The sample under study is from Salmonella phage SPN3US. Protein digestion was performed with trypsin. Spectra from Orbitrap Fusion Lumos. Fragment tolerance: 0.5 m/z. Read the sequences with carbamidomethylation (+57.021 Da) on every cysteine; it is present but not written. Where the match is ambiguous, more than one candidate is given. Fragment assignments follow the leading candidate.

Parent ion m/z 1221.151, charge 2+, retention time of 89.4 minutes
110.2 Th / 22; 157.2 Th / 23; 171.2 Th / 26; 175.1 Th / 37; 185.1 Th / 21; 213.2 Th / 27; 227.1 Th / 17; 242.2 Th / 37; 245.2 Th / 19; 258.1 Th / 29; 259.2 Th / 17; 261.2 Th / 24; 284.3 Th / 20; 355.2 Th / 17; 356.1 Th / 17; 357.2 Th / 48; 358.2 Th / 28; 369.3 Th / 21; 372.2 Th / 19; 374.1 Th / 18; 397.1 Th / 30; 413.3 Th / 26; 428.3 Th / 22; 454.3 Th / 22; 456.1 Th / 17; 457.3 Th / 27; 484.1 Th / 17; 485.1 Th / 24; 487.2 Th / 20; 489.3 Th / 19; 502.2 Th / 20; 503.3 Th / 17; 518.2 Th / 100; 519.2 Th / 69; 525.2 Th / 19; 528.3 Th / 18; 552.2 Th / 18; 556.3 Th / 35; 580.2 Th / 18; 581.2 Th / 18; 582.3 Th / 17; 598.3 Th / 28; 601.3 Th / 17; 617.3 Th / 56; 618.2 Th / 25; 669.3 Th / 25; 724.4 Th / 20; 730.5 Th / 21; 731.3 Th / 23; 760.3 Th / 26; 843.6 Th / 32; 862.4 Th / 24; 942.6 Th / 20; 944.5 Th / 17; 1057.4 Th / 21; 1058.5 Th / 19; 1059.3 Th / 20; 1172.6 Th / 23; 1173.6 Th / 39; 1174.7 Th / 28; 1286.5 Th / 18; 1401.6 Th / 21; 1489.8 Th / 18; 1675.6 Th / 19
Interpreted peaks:
mz,ion
175.1,y1
518.2,y5
617.3,y6
730.5,y7
843.6,y8
942.6,y9
1057.4,y10
1172.6,y11
171.2,b2
284.3,b3
598.3,b6
157.2,y1-H2O
258.1,y2-H2O
580.2,b6-H2O
581.2,b6-NH3
618.2,y6 13C
Possible identities:
#1 VALQDAGLSVSDIN(+0.98)DVILVGGQTR (25%)
#2 VALQ(+0.98)DAGLSVSDINDVILVGGQTR (10%)
The peaks do not settle the modification site.
Observed mass: 2440.287 Da